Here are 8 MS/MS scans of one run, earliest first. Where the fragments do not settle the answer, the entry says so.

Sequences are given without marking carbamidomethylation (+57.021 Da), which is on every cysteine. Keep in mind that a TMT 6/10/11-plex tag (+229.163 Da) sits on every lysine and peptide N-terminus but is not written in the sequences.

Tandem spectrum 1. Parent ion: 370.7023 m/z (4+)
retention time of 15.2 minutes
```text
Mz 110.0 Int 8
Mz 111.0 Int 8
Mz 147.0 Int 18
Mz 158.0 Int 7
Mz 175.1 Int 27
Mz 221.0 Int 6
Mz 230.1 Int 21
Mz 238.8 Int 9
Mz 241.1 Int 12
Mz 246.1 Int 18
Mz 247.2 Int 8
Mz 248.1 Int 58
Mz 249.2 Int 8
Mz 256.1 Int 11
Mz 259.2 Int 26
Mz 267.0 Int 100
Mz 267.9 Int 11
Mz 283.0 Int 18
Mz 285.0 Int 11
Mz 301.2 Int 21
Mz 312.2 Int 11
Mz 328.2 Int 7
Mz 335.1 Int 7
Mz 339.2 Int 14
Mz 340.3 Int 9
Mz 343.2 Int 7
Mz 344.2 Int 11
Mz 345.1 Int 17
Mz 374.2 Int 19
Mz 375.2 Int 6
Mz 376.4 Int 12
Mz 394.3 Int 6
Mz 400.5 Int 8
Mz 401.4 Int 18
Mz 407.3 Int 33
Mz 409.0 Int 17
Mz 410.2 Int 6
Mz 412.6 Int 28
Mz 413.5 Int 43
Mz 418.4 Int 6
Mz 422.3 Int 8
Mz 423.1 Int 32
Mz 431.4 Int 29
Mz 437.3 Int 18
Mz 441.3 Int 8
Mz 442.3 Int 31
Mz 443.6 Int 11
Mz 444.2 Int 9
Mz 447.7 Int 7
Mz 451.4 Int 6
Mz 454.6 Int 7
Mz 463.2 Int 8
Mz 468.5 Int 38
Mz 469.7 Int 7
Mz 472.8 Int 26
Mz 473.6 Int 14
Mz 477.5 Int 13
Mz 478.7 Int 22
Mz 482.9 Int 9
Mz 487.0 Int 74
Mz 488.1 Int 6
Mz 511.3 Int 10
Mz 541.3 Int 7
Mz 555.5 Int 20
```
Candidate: no peptide assigned

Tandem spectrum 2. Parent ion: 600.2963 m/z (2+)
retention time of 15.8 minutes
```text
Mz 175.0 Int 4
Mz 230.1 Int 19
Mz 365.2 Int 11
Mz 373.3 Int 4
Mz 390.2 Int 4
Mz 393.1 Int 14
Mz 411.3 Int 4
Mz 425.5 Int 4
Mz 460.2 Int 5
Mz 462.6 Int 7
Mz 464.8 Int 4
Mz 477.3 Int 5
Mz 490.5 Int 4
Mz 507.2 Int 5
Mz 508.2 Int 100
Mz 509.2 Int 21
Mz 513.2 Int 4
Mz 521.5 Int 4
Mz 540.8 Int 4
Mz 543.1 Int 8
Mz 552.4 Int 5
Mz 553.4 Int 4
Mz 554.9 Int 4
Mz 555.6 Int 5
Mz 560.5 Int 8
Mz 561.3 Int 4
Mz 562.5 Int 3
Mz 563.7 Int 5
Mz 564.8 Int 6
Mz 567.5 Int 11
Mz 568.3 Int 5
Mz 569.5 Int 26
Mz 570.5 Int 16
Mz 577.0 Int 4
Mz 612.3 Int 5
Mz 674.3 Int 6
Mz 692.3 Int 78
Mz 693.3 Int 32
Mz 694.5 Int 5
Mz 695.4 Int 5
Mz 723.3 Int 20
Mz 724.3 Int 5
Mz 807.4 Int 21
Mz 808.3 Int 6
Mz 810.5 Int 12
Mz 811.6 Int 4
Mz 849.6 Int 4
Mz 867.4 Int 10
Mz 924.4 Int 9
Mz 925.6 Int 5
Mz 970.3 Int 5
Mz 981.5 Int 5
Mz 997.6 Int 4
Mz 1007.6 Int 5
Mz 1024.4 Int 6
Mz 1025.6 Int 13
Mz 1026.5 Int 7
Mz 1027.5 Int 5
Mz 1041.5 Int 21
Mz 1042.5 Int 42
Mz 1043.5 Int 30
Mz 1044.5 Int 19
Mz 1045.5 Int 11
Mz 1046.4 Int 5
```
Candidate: YDSQSGGTR (confidence 0.95)
Mods: only the fixed ones
Precursor error: -0.1 ppm
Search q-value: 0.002
Identified fragments: {"y1": 175.0, "y5-H2O^2": 230.1, "a1": 365.2, "y4-NH3": 373.3, "y4": 390.2, "b1": 393.1, "y5-NH3": 460.2, "y5": 477.3, "b2": 508.2, "b2+i": 509.2, "y7-H2O": 674.3, "y7": 692.3, "y7+i": 693.3, "b4": 723.3, "b4+i": 724.3, "y8": 807.4, "y8+i": 808.3, "b5": 810.5, "b5+i": 811.6, "b6": 867.4, "b7": 924.4, "b7+i": 925.6, "b8": 1025.6, "b8+i": 1026.5}

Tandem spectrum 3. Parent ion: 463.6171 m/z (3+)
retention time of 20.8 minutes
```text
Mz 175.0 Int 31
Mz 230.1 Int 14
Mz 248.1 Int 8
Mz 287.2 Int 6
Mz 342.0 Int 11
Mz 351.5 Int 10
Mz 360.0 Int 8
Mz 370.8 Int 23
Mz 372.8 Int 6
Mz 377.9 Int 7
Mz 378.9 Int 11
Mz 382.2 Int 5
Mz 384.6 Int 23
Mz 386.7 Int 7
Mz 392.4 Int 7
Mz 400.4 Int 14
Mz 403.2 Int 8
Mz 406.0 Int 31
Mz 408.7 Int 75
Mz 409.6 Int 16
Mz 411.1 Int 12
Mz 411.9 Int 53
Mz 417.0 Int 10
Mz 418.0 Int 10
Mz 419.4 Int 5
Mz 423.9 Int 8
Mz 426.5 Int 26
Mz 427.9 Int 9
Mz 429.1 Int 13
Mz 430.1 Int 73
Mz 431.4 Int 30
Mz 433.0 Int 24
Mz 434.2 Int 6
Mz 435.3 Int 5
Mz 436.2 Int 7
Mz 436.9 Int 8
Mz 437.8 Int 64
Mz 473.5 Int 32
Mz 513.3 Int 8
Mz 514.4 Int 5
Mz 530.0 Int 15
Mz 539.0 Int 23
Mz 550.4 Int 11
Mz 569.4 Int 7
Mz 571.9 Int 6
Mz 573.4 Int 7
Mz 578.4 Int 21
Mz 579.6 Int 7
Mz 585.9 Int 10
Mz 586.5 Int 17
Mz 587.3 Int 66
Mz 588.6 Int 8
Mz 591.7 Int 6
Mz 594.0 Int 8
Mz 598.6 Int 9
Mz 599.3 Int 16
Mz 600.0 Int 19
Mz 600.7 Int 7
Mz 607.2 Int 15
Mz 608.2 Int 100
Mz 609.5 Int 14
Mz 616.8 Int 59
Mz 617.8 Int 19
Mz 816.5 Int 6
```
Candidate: KNDELRR (confidence 0.70)
Identified fragments: {"y1": 175.0, "y4^2": 287.2, "b2^2": 351.5, "b6^3": 406.0, "b3^2": 408.7, "b4^2": 473.5, "b5^2": 530.0, "y4": 573.4, "b1": 587.3, "b6^2": 608.2, "b3": 816.5}

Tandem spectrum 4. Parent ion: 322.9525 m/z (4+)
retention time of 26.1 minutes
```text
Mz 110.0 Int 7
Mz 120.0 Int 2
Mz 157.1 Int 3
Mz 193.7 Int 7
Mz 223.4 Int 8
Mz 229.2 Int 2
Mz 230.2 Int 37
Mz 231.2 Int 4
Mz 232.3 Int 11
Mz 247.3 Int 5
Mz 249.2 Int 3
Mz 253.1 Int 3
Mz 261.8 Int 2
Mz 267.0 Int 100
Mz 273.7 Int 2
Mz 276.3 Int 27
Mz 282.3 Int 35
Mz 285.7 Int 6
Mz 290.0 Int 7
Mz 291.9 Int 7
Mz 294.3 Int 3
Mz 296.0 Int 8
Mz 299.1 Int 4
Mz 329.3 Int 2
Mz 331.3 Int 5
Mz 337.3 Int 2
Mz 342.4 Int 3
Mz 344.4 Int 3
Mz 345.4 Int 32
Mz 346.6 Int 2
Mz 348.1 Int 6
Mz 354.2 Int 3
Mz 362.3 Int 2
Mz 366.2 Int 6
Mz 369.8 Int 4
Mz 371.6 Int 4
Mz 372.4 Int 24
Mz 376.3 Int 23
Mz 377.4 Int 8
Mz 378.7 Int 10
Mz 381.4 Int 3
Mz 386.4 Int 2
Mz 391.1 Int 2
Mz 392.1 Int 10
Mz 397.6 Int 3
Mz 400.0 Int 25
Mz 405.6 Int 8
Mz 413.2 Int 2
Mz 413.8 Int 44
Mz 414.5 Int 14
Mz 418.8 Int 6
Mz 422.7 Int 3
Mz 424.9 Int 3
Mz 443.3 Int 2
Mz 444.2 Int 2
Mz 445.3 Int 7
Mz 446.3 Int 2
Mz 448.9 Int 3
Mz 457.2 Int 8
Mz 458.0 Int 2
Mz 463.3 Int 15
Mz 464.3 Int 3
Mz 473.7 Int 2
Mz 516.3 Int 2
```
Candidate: RFVGHSK (confidence 0.85)
Mods: only the fixed ones
Precursor error: -0.7 ppm
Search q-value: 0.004
Identified fragments: {"immonium H": 110.0, "y2^2": 232.3, "b2^2": 267.0, "b5^3": 276.3, "b4^2": 345.4, "y1": 376.3, "y1+i": 377.4, "y5^2": 378.7, "b5^2": 413.8, "y2": 463.3, "y2+i": 464.3}

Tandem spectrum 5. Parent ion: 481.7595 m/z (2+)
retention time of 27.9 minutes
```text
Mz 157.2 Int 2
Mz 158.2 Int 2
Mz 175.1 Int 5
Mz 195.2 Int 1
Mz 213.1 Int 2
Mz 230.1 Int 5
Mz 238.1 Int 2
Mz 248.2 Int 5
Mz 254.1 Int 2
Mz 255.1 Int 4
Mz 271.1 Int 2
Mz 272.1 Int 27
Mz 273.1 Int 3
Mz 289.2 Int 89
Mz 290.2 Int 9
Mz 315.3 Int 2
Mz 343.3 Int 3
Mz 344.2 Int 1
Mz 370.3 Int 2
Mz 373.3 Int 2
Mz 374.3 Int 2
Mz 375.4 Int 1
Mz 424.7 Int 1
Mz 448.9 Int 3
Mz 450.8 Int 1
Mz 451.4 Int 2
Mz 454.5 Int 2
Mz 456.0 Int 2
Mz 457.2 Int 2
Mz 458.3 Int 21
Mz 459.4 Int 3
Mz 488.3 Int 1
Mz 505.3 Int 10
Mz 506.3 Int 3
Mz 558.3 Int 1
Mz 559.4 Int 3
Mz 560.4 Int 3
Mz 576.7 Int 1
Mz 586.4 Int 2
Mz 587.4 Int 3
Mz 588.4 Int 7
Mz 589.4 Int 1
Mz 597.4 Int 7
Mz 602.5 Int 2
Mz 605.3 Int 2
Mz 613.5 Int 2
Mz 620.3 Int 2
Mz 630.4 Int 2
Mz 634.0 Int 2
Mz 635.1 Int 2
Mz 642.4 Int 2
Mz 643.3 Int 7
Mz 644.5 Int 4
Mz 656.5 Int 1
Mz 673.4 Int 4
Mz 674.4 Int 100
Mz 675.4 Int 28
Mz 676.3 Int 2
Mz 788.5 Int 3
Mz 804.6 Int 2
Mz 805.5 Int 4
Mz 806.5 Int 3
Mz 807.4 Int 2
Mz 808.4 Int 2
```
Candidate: LDDTGGR (confidence 0.35); else LDTDGGR (confidence 0.25)
Identified fragments under the best match: {"y1": 175.1, "y3-H2O": 271.1, "y3-NH3": 272.1, "y3": 289.2, "b1": 343.3, "b2": 458.3, "b2+i": 459.4, "y5": 505.3, "y5+i": 506.3, "y6": 620.3, "b4": 674.4, "b4+i": 675.4, "b6": 788.5}

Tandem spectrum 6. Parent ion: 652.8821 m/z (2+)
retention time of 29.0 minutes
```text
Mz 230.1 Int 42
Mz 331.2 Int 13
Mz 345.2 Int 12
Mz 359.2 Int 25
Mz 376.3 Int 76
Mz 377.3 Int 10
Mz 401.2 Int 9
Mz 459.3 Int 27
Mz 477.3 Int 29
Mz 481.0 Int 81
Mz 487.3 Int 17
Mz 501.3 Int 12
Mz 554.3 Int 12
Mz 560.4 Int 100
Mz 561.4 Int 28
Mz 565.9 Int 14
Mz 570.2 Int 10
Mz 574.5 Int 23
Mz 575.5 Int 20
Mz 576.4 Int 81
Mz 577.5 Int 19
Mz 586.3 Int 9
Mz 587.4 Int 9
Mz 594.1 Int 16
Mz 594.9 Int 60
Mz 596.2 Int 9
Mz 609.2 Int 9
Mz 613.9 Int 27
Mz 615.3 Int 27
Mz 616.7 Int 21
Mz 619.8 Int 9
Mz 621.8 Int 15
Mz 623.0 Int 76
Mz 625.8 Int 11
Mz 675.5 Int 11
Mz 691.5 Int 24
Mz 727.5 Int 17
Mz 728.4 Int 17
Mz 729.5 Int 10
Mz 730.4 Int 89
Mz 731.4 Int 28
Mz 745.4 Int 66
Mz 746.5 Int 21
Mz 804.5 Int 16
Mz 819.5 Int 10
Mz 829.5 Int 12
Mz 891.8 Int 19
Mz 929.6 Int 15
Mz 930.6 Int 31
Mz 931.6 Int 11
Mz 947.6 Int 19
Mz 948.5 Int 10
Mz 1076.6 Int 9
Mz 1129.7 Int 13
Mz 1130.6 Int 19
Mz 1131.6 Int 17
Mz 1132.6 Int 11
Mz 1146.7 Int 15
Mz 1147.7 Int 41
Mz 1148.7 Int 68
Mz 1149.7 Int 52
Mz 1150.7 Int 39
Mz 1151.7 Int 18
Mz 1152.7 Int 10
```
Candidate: DREDAIK (confidence 0.65)
Identified fragments: {"b1": 345.2, "y1-NH3": 359.2, "y1": 376.3, "y1+i": 377.3, "y6^2": 481.0, "b2": 501.3, "y3": 560.4, "y3+i": 561.4, "y4": 675.5, "b4-H2O": 727.5, "b4-NH3": 728.4, "b4-NH3+i": 729.5, "b4": 745.4, "b4+i": 746.5, "y5": 804.5, "b6": 929.6}

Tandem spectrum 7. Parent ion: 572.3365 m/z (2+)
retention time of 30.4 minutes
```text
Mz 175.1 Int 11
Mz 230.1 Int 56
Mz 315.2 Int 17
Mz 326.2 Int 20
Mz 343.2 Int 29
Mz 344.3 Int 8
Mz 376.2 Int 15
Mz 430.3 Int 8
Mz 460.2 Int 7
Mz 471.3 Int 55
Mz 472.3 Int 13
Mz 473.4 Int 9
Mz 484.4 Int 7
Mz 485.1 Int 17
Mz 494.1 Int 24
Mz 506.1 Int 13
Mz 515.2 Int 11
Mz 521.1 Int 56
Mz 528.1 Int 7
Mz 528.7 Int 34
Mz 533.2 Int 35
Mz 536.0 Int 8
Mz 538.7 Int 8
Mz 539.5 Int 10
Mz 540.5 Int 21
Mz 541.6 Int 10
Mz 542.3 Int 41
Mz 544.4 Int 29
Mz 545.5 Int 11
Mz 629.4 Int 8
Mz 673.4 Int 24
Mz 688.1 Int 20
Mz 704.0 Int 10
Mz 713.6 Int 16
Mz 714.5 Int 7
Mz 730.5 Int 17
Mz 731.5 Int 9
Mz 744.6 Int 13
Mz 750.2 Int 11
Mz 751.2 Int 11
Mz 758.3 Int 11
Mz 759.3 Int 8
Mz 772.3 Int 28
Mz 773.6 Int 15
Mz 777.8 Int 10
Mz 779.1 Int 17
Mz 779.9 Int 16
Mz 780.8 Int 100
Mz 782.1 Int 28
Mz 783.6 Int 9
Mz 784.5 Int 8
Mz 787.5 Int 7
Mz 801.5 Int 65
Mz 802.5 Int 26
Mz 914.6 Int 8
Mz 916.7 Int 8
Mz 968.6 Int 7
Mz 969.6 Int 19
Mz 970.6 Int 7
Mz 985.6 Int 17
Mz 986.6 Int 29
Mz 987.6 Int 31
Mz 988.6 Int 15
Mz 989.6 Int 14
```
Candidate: LQTTGAPAR (confidence 0.65); else IGANSPVTR (confidence 0.10)
Identified fragments under the best match: {"y1": 175.1, "a1": 315.2, "y3 or b1": 343.2, "y5 or b2": 471.3, "a3": 544.4, "y7 or b4": 673.4, "b5": 730.5, "b5+i": 731.5, "a6": 773.6, "y8 or b6": 801.5, "b8": 969.6, "b8+i": 970.6}

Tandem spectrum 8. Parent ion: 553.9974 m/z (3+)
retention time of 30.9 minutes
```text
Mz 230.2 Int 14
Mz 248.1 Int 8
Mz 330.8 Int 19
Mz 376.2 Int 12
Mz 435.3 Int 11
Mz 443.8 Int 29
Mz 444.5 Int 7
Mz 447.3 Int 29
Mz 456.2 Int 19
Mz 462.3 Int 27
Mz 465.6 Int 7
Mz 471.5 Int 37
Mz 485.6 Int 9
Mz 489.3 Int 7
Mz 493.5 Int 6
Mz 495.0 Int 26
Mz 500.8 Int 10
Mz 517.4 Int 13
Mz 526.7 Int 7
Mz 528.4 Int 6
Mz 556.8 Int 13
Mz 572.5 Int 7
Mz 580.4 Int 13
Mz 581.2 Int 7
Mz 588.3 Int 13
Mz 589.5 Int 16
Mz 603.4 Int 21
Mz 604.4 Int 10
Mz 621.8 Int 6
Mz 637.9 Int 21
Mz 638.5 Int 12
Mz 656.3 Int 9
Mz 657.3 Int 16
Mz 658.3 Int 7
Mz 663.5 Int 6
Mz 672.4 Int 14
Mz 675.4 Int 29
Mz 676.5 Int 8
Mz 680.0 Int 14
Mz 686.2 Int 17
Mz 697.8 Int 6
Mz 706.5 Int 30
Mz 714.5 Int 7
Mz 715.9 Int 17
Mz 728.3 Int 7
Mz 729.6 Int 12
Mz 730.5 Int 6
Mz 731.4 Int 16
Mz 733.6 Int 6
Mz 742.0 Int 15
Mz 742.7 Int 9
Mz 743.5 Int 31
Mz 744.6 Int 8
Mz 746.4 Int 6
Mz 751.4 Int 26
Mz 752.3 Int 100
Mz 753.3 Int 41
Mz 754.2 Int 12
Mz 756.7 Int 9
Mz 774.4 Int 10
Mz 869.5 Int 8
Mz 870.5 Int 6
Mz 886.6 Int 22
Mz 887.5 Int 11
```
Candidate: STVASVPEKQR (confidence 0.98)
Mods: only the fixed ones
Precursor error: -1.0 ppm
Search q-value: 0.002
Identified fragments: {"y3^2": 330.8, "y5^2": 443.8, "a3": 489.3, "y6^2": 493.5, "b8^2": 500.8, "b3": 517.4, "y8^2": 572.5, "b4": 588.3, "y9^2": 621.8, "y10-H2O^2": 663.5, "y10^2": 672.4, "b5": 675.4, "b5+i": 676.5, "b10^2": 743.5, "b6": 774.4, "y5-NH3": 869.5, "y5": 886.6, "y5+i": 887.5}

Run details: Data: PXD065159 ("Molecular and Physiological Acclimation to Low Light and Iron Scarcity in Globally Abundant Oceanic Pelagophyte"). Sample origin: Pelagomonas calceolata. Sample conditions: strain: CCMP1756; material: cells; medium: Aquil synthetic seawater; mixed conditions: iron replete, deplete and resupply at high and low light, day and night, plus pooled reference; fraction: 9. Digested with trypsin. Instrument = LTQ Orbitrap Velos; fragmentation = CID. MS2 resolution: low (0.5 m/z tolerance).